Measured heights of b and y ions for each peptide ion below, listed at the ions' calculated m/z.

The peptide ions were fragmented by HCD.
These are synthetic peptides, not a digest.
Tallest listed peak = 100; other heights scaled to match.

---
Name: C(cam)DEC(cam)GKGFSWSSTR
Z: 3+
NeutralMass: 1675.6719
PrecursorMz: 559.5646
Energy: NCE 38
moz: [450.23,927.43,723.34,636.31,175.12,276.06,870.41,363.20,405.11,636.79,1112.55,528.27,276.17,556.78,1055.53,758.83,807.28,701.31]
abundance: [100.0,73.8,64.8,48.8,45.4,29.0,22.1,21.6,20.9,14.2,13.7,11.3,9.9,7.2,4.2,3.2,3.2,3.1]
assignment: ["y4","y8","y6","y5","y1","b2","y7","y3","b3","y11^2+","y10","y9^2+","y2","y10^2+","y9","y13^2+","b7","y12^2+"]

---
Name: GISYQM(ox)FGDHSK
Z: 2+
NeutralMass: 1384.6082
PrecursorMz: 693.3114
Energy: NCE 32
moz: [837.36,690.32,171.11,371.20,258.14,1215.51,608.26,543.25,234.14,965.41,1128.48,564.74,483.21,486.23,147.11,576.74]
abundance: [100.0,93.4,90.6,87.0,77.4,76.6,74.1,71.8,49.7,46.4,36.3,36.2,25.0,23.7,17.8,7.7]
assignment: ["y7","y6","b2","y3","b3","y10","y10^2+","y5","y2","y8","y9","y9^2+","y8^2+","y4","y1","b10^2+"]

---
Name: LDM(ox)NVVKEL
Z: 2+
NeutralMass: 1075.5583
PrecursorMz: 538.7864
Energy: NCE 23
moz: [473.24,389.24,488.31,688.33,589.27,424.73,945.47,963.48,848.45,701.42,132.10,261.14,229.12,376.15,482.24,816.43,490.20,587.38,408.72]
abundance: [100.0,87.6,63.0,53.6,50.9,36.4,35.5,32.4,26.6,24.9,23.0,22.8,22.8,16.6,14.8,14.5,12.5,12.3,2.8]
assignment: ["b8^2+","y3","y4","b6","b5","y7^2+","b8","y8","y7","y6","y1","y2","b2","b3","y8^2+","b7","b4","y5","b7^2+"]

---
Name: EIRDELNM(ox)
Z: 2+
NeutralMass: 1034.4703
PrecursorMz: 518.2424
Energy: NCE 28
moz: [166.05,870.43,756.39,643.30,280.10,514.26,793.35,399.24,393.18,243.13,435.72,906.43,378.70]
abundance: [100.0,74.0,67.8,43.5,35.8,9.7,7.8,5.6,2.7,2.7,2.5,1.6,1.4]
assignment: ["y1","b7","b6","b5","y2","b4","y6","b3","y3","b2","b7^2+","y7","b6^2+"]

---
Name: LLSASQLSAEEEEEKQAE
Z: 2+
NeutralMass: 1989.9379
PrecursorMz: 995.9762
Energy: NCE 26
moz: [1278.53,1391.62,1191.50,922.45,713.42,1120.46,475.25,600.34,1606.71,227.18,991.42,886.93,862.38,604.29,733.34,1764.78,314.21,882.89,347.16,1519.68,1516.70,1000.53,472.28,385.24,1129.57,1677.74,1387.66,871.49,939.43,800.45,219.10,1644.80,1258.62,148.06,839.38,760.34,803.86]
abundance: [100.0,47.1,36.6,35.0,33.7,33.6,32.0,32.0,29.5,27.1,25.6,23.5,19.8,18.9,18.8,17.9,17.6,15.4,15.0,13.0,9.5,8.7,8.2,7.6,7.6,7.4,7.4,7.3,6.9,6.8,6.7,6.6,6.3,4.7,3.7,2.5,1.5]
assignment: ["y11","y12","y10","b17^2+","b7","y9","y4","b6","y14","b2","y8","b16^2+","y7","y5","y6","y16","b3","y16^2+","y3","y13","b14","b10","b5","b4","b11","y15","b13","b9","y17^2+","b8","y2","b15","b12","y1","y15^2+","y13^2+","y14^2+"]

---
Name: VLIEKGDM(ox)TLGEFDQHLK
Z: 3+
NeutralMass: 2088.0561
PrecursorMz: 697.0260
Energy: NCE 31
moz: [973.47,213.16,938.96,787.41,525.31,916.45,640.34,995.50,147.11,882.42,397.26,260.20,817.90,487.24,1086.56,1003.51,394.21,902.47,502.26,326.24,753.85,451.74,558.80,455.29,651.83,458.73,594.31]
abundance: [100.0,59.2,43.4,35.0,23.8,21.3,21.1,20.6,17.9,17.8,17.0,16.2,15.1,15.1,14.1,14.0,10.8,8.0,7.3,7.2,5.5,4.7,4.4,3.9,3.8,3.6,3.0]
assignment: ["y8","b2","y16^2+","y6","y4","y7","y5","y17^2+","y1","y15^2+","y3","y2","y14^2+","y8^2+","y9","b9","y6^2+","b8","b9^2+","b3","y13^2+","b8^2+","b10^2+","b4","b12^2+","y7^2+","y10^2+"]

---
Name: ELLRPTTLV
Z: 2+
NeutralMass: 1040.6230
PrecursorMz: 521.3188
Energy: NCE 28
moz: [811.47,924.55,118.09,799.50,231.17,512.32,686.42,462.78,243.13,530.32,710.42,406.24,332.22,912.59,356.22]
abundance: [100.0,57.4,49.8,38.7,30.6,14.2,12.8,12.2,11.3,8.1,7.1,5.0,1.8,1.7,0.9]
assignment: ["b7","b8","y1","y7","y2","b4","y6","b8^2+","b2","y5","b6","b7^2+","y3","y8","b3"]

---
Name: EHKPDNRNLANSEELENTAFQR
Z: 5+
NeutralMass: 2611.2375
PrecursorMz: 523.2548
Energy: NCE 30
moz: [450.25,521.28,817.88,753.36,736.37,622.33,267.11,303.18,175.12,645.32,588.30,688.84,545.59,502.57,874.42,865.42,225.63,395.20,459.56,433.21,430.55,552.78,938.94,583.28,392.54,496.24,607.28,261.15,664.31,439.22,311.67,368.69]
abundance: [100.0,61.5,44.9,25.1,25.0,23.2,21.6,20.1,17.4,16.7,13.9,13.8,12.0,10.3,10.1,9.0,8.4,8.4,6.2,5.9,5.8,5.6,5.1,3.8,2.7,2.6,2.4,2.3,2.0,2.0,1.7,1.3]
assignment: ["y3","y4","b14^2+","b13^2+","y6","y5","b2","y2","y1","b11^2+","b10^2+","b12^2+","b14^3+","b13^3+","b15^2+","y7","y3^2+","b3","b12^3+","y7^2+","b11^3+","b9^2+","b16^2+","b15^3+","b10^3+","b8^2+","b5","y4^2+","b17^3+","b7^2+","y5^2+","y6^2+"]

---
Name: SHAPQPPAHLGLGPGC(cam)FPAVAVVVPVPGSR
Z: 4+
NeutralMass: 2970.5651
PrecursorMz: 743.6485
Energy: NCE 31
moz: [612.35,862.92,711.41,946.96,810.48,1032.02,296.14,789.39,416.23,996.50,225.10,980.59,909.55,632.33,521.25,1081.55,709.37,631.65,575.62,306.68,607.97,526.59,175.12,664.67,1206.64,603.82,1079.66,1247.75,1036.53,515.29,688.35,715.35,1263.66,473.25,547.28,923.45,1131.09,208.62,1150.69,462.23,1724.83,968.53,786.39]
abundance: [100.0,41.8,28.1,27.7,27.1,20.6,19.7,19.5,16.5,11.1,11.0,10.1,9.6,9.1,6.9,6.3,5.5,4.2,4.2,3.9,3.9,3.6,3.4,2.4,2.3,2.2,2.2,2.1,2.0,1.7,1.5,1.5,1.4,1.4,1.3,1.3,1.3,1.2,0.8,0.8,0.7,0.7,0.7]
assignment: ["y6","b17^2+","y7","b19^2+","y8","b21^2+","b3","b16^2+","y4","b20^2+","b2","y10","y9","b13^2+","b5","b22^2+","b15^2+","b19^3+","b17^3+","y6^2+","b18^3+","b16^3+","y1","b20^3+","b12","b12^2+","y11","y13","b10","y5","b21^3+","b7","b13","b15^3+","b11^2+","b9","b23^2+","y4^2+","y12","b9^2+","b17","y20^2+","b8"]

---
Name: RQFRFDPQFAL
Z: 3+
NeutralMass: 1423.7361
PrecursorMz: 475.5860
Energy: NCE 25
moz: [538.28,611.81,647.33,425.72,132.10,203.14,850.43,474.25,350.21]
abundance: [100.0,98.8,97.4,37.2,24.9,11.2,5.2,2.2,1.1]
assignment: ["b8^2+","b9^2+","b10^2+","b6^2+","y1","y2","b6","b7^2+","y3"]